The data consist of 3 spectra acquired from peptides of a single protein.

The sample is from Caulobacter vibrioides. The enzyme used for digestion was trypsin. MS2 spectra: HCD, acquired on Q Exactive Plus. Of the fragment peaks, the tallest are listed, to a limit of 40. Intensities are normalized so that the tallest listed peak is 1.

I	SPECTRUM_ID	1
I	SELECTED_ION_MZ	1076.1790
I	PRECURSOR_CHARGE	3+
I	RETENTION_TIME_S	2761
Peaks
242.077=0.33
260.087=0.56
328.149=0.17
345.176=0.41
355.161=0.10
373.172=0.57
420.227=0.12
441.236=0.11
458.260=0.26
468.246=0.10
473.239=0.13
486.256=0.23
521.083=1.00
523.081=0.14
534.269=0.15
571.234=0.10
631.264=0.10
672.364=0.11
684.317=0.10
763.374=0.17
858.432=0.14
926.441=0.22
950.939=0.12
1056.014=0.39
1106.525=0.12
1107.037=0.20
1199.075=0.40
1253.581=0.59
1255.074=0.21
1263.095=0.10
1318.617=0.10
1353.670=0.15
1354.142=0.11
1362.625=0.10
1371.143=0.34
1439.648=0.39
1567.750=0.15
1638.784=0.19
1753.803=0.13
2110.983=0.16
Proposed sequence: GSDLLSEQGQTPLFDAKGEPTEYTQNC[Carbamidomethyl]IK (confidence 99%)
Interpreted peaks: 420.227 y3, 534.269 y4, 763.374 y6, 926.441 y7, 1253.581 y10, 1439.648 y12, 1567.750 y13, 1638.784 y14, 1753.803 y15, 950.939 y16^2, 2110.983 y18, 1056.014 y18^2, 1106.525 y19^2, 1199.075 y21^2, 1263.095 y22^2, 1371.143 y24^2, 260.087 b3, 373.172 b4, 486.256 b5, 1318.617 y23-H2O^2, 1362.625 y24-NH3^2, 242.077 b3-H2O, 355.161 b4-H2O, 468.246 b5-H2O, 684.317 b7-H2O, 345.176 a4, 458.260 a5, 328.149 internal EPT, 473.239 internal PLFD

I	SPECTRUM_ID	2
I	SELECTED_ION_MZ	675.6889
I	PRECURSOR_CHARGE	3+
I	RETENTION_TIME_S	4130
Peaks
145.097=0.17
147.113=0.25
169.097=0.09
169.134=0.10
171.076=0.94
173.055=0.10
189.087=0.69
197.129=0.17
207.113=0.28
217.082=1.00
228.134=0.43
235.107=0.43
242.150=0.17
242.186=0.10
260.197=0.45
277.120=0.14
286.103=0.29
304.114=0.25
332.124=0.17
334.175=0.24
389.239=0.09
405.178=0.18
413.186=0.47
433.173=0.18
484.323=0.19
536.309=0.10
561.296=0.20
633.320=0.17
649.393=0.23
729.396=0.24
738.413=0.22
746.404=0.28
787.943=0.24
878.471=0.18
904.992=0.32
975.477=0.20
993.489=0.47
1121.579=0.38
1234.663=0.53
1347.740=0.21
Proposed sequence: TDSFVQILKDNDLFELK (confidence 99%)
Interpreted peaks: 147.113 y1, 260.197 y2, 389.239 y3, 536.309 y4, 649.393 y5, 878.471 y7, 993.489 y8, 1121.579 y9, 561.296 y9^2, 1234.663 y10, 1347.740 y11, 738.413 y12^2, 787.943 y13^2, 904.992 y15^2, 217.082 b2, 304.114 b3, 242.186 y2-H2O, 746.404 y6-H2O, 975.477 y8-H2O, 729.396 y12-H2O^2, 286.103 b3-H2O, 433.173 b4-H2O, 189.087 a2, 207.113 internal SF-CO, 228.134 internal VQ, 235.107 internal SF, 242.150 internal QI, 277.120 internal FE, 334.175 internal SFV

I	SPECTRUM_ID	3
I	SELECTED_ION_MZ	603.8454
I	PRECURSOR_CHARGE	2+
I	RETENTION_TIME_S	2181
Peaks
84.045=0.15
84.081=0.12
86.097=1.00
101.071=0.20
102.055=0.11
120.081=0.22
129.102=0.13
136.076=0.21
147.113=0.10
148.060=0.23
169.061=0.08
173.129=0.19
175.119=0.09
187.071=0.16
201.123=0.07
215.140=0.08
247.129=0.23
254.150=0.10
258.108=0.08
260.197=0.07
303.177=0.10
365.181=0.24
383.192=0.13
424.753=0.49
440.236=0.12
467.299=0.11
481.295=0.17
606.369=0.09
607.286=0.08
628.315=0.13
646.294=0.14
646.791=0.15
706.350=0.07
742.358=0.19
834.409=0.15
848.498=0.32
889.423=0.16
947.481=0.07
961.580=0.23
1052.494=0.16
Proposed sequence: RTDSFVQILK (confidence 99%)
Interpreted peaks: 147.113 y1, 260.197 y2, 607.286 b5, 706.350 b6, 834.409 b7, 129.102 y1-H2O, 84.045 Imm-Q-NH3, 84.081 Imm-K-NH3, 86.097 Imm-L/I, 101.071 Imm-Q, 120.081 Imm-F

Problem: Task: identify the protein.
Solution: SapC surface layer protein (CCNA_00215, A0A0H3C4Q7).

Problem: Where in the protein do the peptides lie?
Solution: GSDLLSEQGQTPLFDAKGEPTEYTQNCIK (127-155), RTDSFVQILK (166-175), TDSFVQILKDNDLFELK (167-183).

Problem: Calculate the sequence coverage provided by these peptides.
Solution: The covered part amounts to 47 of 262 residues (18%).